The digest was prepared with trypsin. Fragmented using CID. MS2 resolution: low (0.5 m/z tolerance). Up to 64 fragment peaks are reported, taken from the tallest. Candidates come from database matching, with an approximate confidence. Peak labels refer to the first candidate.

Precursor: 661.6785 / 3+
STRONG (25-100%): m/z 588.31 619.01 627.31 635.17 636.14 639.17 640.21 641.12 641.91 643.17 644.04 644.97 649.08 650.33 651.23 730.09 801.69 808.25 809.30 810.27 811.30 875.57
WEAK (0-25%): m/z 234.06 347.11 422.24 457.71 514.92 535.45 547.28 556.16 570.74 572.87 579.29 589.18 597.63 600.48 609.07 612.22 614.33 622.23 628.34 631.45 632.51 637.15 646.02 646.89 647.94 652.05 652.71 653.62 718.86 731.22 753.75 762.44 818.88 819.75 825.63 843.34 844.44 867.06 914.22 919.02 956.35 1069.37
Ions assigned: 234.06 y2+ +SK, 347.11 y3+ +L, 547.28 y5+ +SL, 808.25 y7+ +FN, 1069.37 y9+ +NF, 535.45 y9++, 570.74 y10++ +A, 627.31 y11++ +L, 631.45 b7+, 843.34 b9+ +VL, 422.24 b9++, 457.71 b10++ +A, 514.92 b11++ +N, 588.31 b12++ +F, 718.86 b14++ +FN, 762.44 b15++ +S, 818.88 b16++ +L, 875.57 b17++ +L, 556.16 b6-H2O+, 919.02 b18++ or y18-H2O++
Peptide: [+57.0215]-AGATSEGVLANFFNSLLSK (prob. 20%); else AGATSE[+57.0215]GVLANFFNSLLSK (prob. 10%)
Too few site-determining ions to place the modification firmly.
Precursor neutral mass: 1982.014 Da